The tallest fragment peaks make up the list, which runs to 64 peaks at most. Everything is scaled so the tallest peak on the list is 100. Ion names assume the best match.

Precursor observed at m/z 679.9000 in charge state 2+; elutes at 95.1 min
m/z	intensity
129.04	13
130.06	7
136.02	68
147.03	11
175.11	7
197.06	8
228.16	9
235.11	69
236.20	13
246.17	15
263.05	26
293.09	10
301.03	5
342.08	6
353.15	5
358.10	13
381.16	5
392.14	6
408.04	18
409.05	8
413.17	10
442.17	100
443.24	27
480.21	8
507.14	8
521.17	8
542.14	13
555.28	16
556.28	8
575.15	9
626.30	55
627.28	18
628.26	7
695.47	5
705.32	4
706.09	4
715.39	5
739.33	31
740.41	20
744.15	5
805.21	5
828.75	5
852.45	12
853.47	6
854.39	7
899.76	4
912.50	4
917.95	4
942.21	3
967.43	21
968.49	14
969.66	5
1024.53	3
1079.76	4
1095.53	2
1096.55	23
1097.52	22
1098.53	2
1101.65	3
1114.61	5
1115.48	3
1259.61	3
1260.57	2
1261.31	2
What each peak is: y1-H2O 129.04 | Y immonium 136.02 | y1 147.03 | y2-H2O 228.16 | a2 235.11 | y2 246.17 | b2 263.05 | b3 392.14 | y4 442.17 | y4 13C 443.24 | b4 507.14 | y5 555.28 | y5 13C 556.28 | y6 626.30 | y6 13C 627.28 | a6 705.32 | b6-H2O 715.39 | y7 739.33 | y8 852.45 | y8 13C 853.47 | y9 967.43 | y9 13C 968.49 | b10-H2O 1095.53 | y10 1096.55 | y11 1259.61 | y11 13C 1260.57
Candidate sequences:
1. VYEDLLAIPVVK	0.99
Calculated mass: 1357.7857 Da
Precursor error: -0.2 ppm
Matched intensity: 68%
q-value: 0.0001
From protein: Bifunctional glutamate/proline--tRNA ligase (eprs1.L, A0A8J1KP01)
Neutral mass: 1357.785 Da
Order not shown by the fragments: P9-V10

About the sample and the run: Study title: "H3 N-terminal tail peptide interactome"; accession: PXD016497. The sample is from Xenopus laevis. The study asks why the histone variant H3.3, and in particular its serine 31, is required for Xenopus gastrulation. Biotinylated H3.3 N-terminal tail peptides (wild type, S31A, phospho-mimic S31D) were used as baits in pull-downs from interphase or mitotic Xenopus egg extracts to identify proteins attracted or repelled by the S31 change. Sample details: material: egg extract; extract: biotinylated H3.3 N-terminal tail peptide pull-down, streptavidin beads. Enzyme used for proteolysis: trypsin. Acquisition: HCD on Orbitrap Fusion. Fragments were measured at unit resolution, so match them within 0.5 m/z.